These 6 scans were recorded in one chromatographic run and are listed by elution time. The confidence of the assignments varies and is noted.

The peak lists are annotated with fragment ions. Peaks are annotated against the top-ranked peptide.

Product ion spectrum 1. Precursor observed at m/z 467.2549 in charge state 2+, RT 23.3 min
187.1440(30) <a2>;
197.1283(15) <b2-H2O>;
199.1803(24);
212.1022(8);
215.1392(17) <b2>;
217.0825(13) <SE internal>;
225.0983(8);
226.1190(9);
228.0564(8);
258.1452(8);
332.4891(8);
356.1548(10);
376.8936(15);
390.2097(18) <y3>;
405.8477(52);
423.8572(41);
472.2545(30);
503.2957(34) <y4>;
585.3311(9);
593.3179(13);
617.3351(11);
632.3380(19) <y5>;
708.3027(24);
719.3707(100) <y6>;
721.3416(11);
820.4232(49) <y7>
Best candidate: LTSEIQSR (0.99)
Mods: none; Bond coverage: 5 of 7; Source protein: N-alpha-acetyltransferase 25, NatB auxiliary subunit (NAA25, Q14CX7); Observed mass: 932.495 Da

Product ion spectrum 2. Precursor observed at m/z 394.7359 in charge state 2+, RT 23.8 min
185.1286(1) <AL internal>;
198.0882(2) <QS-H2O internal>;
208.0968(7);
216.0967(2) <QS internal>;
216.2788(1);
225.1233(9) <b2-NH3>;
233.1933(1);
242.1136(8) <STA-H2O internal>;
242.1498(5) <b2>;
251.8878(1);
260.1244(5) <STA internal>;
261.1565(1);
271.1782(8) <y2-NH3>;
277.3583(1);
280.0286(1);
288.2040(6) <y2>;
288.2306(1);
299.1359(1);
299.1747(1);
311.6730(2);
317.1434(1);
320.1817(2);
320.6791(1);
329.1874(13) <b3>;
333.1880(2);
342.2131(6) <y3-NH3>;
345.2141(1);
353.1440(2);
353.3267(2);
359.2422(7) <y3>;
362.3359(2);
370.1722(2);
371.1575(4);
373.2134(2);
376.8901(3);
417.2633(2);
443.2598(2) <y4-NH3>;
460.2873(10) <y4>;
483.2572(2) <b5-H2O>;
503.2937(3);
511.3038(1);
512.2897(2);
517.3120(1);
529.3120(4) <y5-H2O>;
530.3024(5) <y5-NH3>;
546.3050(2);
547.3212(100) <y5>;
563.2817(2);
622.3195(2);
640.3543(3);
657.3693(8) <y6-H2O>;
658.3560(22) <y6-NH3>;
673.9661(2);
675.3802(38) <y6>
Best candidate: IQSTALR (0.99)
Mods: none; Bond coverage: 5 of 6; Source protein: Acetyl-CoA carboxylase 1 (ACACA, Q13085); Observed mass: 787.457 Da

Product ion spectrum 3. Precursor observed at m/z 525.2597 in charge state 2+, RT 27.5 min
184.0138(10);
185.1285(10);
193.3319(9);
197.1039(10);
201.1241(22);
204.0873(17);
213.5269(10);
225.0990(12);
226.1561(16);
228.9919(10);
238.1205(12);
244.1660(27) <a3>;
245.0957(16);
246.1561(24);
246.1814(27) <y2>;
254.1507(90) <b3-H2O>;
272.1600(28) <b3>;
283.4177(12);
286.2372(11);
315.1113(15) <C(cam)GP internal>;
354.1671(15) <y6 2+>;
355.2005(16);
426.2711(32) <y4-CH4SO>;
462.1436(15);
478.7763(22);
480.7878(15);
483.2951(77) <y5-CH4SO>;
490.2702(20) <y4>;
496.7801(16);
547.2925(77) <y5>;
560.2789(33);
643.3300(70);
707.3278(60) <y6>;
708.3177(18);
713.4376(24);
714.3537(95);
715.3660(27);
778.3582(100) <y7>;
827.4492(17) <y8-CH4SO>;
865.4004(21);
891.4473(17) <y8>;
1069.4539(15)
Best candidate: ASLAC(cam)GPM(ox)VK (0.99)
Mods: carbamidomethylation on C5 and oxidation on M8; Bond coverage: 6 of 9; Source protein: Cytoplasmic dynein 1 heavy chain 1 (DYNC1H1, Q14204); Observed mass: 1048.505 Da

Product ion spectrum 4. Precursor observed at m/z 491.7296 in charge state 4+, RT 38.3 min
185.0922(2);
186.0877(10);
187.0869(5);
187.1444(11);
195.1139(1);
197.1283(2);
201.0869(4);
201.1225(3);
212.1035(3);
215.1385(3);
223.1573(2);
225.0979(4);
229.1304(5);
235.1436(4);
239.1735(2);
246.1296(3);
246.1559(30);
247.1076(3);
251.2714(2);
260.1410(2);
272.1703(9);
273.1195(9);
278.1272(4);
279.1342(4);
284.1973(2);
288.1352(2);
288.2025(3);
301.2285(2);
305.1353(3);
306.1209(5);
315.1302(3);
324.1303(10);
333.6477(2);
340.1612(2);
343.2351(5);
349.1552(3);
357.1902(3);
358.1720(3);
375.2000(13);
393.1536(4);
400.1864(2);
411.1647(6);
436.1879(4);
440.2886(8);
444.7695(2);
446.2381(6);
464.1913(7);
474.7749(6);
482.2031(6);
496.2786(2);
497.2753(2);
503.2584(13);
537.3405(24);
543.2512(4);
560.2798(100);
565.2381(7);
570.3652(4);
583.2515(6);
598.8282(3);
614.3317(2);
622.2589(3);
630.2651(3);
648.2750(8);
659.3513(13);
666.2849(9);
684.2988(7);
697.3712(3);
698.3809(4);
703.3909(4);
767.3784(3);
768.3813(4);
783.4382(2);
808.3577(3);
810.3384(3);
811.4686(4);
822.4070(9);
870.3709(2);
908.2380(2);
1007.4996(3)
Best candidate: unknown
Observed mass: 1962.889 Da

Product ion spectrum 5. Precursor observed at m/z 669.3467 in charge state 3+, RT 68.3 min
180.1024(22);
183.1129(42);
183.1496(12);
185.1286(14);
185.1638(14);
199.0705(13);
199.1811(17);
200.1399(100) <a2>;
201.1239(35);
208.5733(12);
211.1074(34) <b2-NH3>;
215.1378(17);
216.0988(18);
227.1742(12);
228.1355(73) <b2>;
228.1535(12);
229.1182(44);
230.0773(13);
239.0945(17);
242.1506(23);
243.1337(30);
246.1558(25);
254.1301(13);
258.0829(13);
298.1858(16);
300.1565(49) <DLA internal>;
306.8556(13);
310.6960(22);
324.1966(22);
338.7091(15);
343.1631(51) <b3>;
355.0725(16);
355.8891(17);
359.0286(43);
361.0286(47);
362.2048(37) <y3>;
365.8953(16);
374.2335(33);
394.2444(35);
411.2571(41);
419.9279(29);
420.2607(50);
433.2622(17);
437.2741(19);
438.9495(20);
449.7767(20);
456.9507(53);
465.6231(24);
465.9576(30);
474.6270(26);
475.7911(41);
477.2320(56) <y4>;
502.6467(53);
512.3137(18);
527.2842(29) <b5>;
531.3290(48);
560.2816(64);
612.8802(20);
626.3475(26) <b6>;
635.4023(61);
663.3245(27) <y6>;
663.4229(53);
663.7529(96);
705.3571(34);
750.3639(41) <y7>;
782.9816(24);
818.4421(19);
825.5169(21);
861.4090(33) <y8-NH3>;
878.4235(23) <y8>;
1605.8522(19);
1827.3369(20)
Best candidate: NLDLAVLELM(ox)QSSVDNTK (0.99)
Mods: oxidation on M10; Bond coverage: 9 of 17; Source protein: DNA-dependent protein kinase catalytic subunit (PRKDC, P78527); Observed mass: 2005.018 Da

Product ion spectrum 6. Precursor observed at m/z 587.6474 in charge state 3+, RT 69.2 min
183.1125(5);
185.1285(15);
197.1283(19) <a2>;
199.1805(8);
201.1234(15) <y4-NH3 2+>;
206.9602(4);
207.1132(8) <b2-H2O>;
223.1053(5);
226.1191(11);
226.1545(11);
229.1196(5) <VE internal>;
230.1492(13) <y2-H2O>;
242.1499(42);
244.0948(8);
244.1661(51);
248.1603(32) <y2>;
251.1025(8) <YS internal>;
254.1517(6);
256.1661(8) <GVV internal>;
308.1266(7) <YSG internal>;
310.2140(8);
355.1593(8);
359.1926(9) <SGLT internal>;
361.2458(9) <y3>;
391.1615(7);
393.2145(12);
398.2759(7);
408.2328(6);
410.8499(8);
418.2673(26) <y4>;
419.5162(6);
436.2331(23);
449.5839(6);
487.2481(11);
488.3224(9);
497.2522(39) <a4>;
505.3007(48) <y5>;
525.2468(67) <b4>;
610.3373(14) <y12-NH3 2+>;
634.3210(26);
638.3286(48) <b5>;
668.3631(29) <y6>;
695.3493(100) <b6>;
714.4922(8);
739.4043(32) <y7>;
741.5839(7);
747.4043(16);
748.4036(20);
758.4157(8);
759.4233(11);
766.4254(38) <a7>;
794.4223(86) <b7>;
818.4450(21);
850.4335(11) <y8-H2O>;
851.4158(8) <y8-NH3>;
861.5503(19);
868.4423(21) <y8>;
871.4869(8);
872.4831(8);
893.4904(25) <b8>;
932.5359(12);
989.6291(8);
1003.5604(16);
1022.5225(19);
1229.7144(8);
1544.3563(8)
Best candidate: (pyro)-QLYHLGVVEAYSGLTK (0.99)
Mods: cyclisation to pyroglutamate on the N-terminus; Bond coverage: 11 of 15; Source protein: ATP-dependent RNA helicase A (DHX9, Q08211); Observed mass: 1759.920 Da

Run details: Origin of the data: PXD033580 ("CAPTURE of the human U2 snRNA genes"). Source organism: Homo sapiens. CRISPR affinity purification in situ of regulatory elements (CAPTURE) was used to identify proteins associated with the tandemly repeated human U2 snRNA genes. HEK293 cells stably expressing biotinylated dCas9 and BirA were transfected with a guide RNA targeting the distal sequence element (DSE, guide 3) or the proximal sequence element (PSE, guide 6), or left without guide as a negative control. Crosslinked chromatin was pulled down with streptavidin and the proteins were identified by mass spectrometry. Formaldehyde crosslinking, nuclei isolation, urea/SDS washes of chromatin, sonication to 200 bp, streptavidin agarose pull-down of biotinylated dCas9, trypsin digestion; label-free LC-MS/MS on a Q Exactive. Recorded for this sample: strain: HEK293 stably expressing dCas9BAP and BirA; material: crosslinked chromatin; treatment: DSE guide RNA (G3); time: 24 h after guide transfection; extract: streptavidin pull-down of biotinylated dCas9. The protein sample was treated with trypsin for digestion. Fragmentation was carried out by HCD, with Q Exactive as the instrument.